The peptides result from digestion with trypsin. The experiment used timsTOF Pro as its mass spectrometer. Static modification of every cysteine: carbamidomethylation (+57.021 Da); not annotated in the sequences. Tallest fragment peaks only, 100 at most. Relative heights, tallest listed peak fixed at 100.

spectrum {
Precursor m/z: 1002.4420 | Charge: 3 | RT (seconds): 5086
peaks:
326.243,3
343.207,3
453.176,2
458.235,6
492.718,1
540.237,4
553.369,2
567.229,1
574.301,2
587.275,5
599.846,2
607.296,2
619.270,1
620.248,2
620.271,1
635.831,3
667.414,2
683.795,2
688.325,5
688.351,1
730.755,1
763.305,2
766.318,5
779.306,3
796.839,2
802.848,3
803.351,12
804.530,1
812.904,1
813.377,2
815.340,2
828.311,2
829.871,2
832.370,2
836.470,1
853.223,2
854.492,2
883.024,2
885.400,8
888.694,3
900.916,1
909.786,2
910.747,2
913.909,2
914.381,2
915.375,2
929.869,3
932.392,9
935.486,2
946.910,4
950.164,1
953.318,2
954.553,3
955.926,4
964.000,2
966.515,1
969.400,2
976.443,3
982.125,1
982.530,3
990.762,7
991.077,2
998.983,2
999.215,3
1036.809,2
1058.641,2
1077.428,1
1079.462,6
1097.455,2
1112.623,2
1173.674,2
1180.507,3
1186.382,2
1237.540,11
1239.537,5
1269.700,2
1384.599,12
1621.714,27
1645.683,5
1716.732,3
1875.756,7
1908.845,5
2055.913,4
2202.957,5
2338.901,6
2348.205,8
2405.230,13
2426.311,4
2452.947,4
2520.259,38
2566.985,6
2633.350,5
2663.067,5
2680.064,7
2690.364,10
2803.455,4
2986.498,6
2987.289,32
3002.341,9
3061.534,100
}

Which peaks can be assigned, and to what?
{"343.207": "y3", "458.235": "y4", "587.275": "y5", "688.325": "y6", "803.351": "y7", "932.392": "y8", "1079.462": "y9", "540.237": "y9++", "1180.507": "y10", "1237.540": "y11", "619.270": "y11++", "1384.599": "y12", "766.318": "y13++", "1645.683": "y14", "2338.901": "y19", "2452.947": "y20", "2566.985": "y21", "2680.064": "y22", "326.243": "b3", "553.369": "b5", "667.414": "b6", "982.530": "b8", "1621.714": "b13", "2202.957": "b18", "914.381": "y8-H2O", "915.375": "y8-NH3", "683.795": "y12-H2O++", "929.869": "y16-H2O++", "836.470": "b7-NH3", "1908.845": "b16-H2O", "2055.913": "b17-H2O", "453.176": "M[+15.9949]FGT internal"}

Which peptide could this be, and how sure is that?
VIILNNWEM[+15.9949]CANM[+15.9949]FGTFEDTEDPAR, secure

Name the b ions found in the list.
b3, b5, b6, b8, b13 and b18.